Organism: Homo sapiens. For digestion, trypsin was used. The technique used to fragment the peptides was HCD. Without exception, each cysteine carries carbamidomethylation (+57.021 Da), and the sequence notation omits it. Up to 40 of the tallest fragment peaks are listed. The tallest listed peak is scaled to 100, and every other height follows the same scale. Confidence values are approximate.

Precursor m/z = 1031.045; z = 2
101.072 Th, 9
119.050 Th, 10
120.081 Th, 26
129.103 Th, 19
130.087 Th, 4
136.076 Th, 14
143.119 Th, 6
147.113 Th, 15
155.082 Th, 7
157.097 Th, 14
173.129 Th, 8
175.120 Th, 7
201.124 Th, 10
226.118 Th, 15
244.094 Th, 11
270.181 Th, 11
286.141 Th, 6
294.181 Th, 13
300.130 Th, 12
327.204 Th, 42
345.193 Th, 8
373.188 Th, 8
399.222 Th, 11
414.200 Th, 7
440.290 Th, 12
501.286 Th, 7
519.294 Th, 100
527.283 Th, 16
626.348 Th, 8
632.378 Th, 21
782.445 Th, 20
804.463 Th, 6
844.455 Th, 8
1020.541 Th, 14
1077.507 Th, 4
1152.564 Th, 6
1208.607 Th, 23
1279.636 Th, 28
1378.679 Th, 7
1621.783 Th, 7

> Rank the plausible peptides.
(carb)-IIGLDQVAGMSETALPGAFK (prob. 0.99)

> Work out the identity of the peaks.
| m/z | ion |
|---|---|
| 101.072 | Imm-Q |
| 120.081 | Imm-F |
| 129.103 | a1 |
| 130.087 | y1-NH3 |
| 147.113 | y1 |
| 155.082 | internal-PG |
| 157.097 | b1 |
| 226.118 | internal-PGA |
| 244.094 | internal-DQ |
| 270.181 | b2 |
| 286.141 | internal-GLD |
| 294.181 | y2 |
| 327.204 | b3 |
| 373.188 | internal-PGAF |
| 399.222 | internal-IGLD |
| 414.200 | internal-GLDQ |
| 440.290 | b4 |
| 519.294 | y5 |
| 632.378 | y6 |
| 782.445 | b7 |
| 804.463 | y8 |
| 1020.541 | y10 |
| 1208.607 | y12 |
| 1279.636 | y13 |
| 1621.783 | y16 |

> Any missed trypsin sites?
None.